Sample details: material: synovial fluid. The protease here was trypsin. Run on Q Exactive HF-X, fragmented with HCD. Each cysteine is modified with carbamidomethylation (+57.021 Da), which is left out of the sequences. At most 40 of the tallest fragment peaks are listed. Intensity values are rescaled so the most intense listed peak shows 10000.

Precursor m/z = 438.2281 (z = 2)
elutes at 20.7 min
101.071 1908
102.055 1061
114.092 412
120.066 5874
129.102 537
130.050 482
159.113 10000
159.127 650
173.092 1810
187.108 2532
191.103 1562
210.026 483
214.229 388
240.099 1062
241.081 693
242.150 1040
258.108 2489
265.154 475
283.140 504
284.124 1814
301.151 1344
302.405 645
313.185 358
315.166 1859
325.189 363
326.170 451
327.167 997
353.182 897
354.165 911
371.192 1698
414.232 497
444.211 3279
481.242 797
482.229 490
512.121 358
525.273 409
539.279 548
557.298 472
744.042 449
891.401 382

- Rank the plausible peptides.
  #1 SVQEIQAT 0.99

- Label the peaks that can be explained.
  101.071 is imm. Q | 102.055 is y1-H2O | 120.066 is y1 | 159.113 is a2 | 173.092 is y2-H2O | 187.108 is b2 | 191.103 is y2 | 240.099 is int QE-H2O | 242.150 is int IQ | 258.108 is int QE | 301.151 is y3-H2O | 315.166 is b3 | 353.182 is int QEI-H2O | 371.192 is int QEI | 414.232 is y4-H2O | 444.211 is b4 | 539.279 is b5-H2O | 557.298 is b5

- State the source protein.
  Alpha-1-acid glycoprotein 2 (ORM2, P19652), residues 58 to 65 (other genes whose proteins hold it: 1).